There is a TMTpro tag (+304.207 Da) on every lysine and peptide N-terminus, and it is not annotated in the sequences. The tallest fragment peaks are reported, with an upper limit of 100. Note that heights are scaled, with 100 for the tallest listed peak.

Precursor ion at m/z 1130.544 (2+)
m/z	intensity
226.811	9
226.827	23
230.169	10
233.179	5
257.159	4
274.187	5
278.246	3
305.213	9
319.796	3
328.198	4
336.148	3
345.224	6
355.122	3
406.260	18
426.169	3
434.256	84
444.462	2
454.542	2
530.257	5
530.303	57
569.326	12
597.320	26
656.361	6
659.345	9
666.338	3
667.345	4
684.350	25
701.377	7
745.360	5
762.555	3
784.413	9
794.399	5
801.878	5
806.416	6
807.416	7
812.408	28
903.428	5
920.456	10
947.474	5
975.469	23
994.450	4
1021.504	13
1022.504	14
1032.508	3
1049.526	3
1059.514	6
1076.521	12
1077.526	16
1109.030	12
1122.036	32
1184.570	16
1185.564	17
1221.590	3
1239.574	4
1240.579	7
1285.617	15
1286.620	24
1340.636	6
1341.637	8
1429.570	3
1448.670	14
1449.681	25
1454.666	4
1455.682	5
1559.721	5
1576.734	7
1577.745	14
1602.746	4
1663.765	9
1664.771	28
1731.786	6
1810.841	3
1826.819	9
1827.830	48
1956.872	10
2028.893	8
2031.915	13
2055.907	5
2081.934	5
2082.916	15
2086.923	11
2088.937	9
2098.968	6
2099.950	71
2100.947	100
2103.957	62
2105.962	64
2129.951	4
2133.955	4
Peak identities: {"274.19": "y(2)", "345.22": "y(3)", "530.30": "y(5)", "659.35": "y(6)", "806.42": "y(7)", "920.46": "y(8)", "1021.50": "y(9)", "1184.57": "y(10)", "1285.62": "y(11)", "1448.67": "y(12)", "1576.73": "y(13)", "1663.77": "y(14)", "1826.82": "y(15)", "434.26": "b(1)", "597.32": "b(2)", "684.35": "b(3)", "812.41": "b(4)", "975.47": "b(5)", "1076.52": "b(6)", "1239.57": "b(7)", "1340.64": "b(8)", "1454.67": "b(9)", "257.16": "y(2)-NH3", "328.20": "y(3)-NH3", "903.43": "y(8)-NH3", "1559.72": "y(13)-NH3", "666.34": "b(3)-H2O", "794.40": "b(4)-H2O", "406.26": "a(1)", "569.33": "a(2)", "656.36": "a(3)", "784.41": "a(4)", "947.47": "a(5)", "1122.04": "precursor-NH3^2", "305.21": "intact tag", "1022.50": "y(9)+i", "1077.53": "b(6)+i", "1185.56": "y(10)+i", "1341.64": "b(8)+i", "1455.68": "b(9)+i"}
ID: EYSQYTYTNFEGQAVR
Match probability: 99%
PTMs: only the fixed ones; Bonds covered: 13 of 15; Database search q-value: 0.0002; Species: Bdellovibrio bacteriovorus

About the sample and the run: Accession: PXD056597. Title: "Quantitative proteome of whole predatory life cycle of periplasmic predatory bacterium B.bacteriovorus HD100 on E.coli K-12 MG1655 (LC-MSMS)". The biological source of the sample is Bdellovibrio bacteriovorus HD100. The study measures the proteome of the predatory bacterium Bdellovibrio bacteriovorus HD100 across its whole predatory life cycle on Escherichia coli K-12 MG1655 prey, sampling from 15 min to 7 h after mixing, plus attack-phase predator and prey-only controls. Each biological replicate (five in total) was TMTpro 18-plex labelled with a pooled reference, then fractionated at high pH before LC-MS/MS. Experimental condition: strain: HD100 and K-12 MG1655; material: cell pellet; genotype: wild type; medium: Ca/HEPES buffer. The proteins had been digested by trypsin. For these measurements the instrument was Orbitrap Fusion Lumos.